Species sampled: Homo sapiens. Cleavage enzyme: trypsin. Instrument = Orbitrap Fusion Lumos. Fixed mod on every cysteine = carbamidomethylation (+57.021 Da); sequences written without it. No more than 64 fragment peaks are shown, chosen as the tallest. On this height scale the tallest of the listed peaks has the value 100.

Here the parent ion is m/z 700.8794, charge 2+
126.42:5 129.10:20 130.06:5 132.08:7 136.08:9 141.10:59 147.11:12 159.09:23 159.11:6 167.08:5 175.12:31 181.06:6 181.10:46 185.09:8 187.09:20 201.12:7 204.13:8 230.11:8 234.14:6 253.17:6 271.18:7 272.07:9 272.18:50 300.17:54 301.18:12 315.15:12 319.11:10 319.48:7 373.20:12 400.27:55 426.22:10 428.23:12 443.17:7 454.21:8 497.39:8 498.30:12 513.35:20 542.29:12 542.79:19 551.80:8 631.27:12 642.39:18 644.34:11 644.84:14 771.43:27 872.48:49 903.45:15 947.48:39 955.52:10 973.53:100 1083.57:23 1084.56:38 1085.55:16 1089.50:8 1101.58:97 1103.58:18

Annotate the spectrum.
175.12 [y1+ +R]; 400.27 [y3+ +PK]; 513.35 [y4+ +I]; 642.39 [y5+ +E]; 771.43 [y6+ +E]; 872.48 [y7+ +T]; 973.53 [y8+ +T]; 1101.58 [y9+ +Q]; 644.34 [y10++ +W]; 300.17 [b2+ +LW]; 428.23 [b3+ +Q]; 955.52 [y8-H2O+]; 1083.57 [y9-H2O+]; 1084.56 [y9-NH3+]; 542.29 [y9-H2O++]; 542.79 [y9-NH3++]; 272.18 [a2+]; 230.11 [int(QT)]; 315.15 [int(WQ)]; 159.09 [immonium W]; 644.84 [y10++ iso1]

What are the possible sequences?
LWQTTEEIPKR
ID confidence: almost certain, 99%